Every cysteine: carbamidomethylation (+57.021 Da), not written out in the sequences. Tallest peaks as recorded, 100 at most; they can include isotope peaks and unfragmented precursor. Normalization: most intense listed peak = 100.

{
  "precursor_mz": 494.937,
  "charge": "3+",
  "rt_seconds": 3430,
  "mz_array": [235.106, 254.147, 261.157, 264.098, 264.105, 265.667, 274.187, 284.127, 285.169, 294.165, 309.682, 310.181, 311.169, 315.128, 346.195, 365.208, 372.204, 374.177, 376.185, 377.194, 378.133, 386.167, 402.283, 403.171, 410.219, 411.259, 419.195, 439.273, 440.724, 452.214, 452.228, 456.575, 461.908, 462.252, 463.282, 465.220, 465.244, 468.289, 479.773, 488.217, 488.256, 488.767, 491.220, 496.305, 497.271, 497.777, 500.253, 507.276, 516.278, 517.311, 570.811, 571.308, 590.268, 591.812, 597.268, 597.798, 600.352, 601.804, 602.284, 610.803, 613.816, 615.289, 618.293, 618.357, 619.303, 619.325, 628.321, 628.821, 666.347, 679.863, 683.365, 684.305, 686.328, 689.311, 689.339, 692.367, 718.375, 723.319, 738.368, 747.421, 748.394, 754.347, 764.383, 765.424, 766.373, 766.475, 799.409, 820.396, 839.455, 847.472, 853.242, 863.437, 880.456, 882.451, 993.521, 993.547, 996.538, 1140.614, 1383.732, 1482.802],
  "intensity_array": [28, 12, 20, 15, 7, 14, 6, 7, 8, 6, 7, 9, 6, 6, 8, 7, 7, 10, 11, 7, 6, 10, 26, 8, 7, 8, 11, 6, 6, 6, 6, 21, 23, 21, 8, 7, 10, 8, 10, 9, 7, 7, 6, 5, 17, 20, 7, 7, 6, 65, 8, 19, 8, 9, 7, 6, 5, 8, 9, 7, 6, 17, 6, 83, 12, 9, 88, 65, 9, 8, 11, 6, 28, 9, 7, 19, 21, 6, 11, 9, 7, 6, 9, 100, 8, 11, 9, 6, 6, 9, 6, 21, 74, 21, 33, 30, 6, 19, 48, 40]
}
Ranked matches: {"VKDFLDFTDKVR": "confident"}
Mods: none; Chemical formula: C68H107N17O20; Share of listed intensity explained: 53%; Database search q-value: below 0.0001; Organism: Flavobacterium johnsoniae; Order not fixed by the main ion series: V11-R12
Peak assignments: 274.187 is y2 | 309.682 is y5(2+) | 376.185 is internal-DFL | 402.283 is y3 | 440.724 is y7(2+) | 488.767 is y8-NH3(2+) | 497.271 is y8(2+) | 497.777 is y8(2+) 13C | 517.311 is y4 | 570.811 is y9(2+) | 600.352 is y5-H2O | 618.357 is y5 | 619.325 is y10-H2O(2+) | 628.321 is y10(2+) | 628.821 is y10(2+) 13C | 683.365 is y11-H2O(2+) | 692.367 is y11(2+) | 718.375 is b6 | 747.421 is y6-H2O | 748.394 is y6-NH3 | 765.424 is y6 | 863.437 is y7-NH3 | 880.456 is y7 | 993.547 is y8 | 1140.614 is y9 | 1383.732 is y11 | 1482.802 is parent
Likely also present: IGEQAWIAYYNR (3+), giving 452.228 is y3 | 615.289 is y4 | 686.328 is y5 | 799.409 is y6

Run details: Sample: Flavobacterium johnsoniae. Sample details: medium: CYE medium. Proteins were cut into peptides with trypsin. The instrument was timsTOF Pro.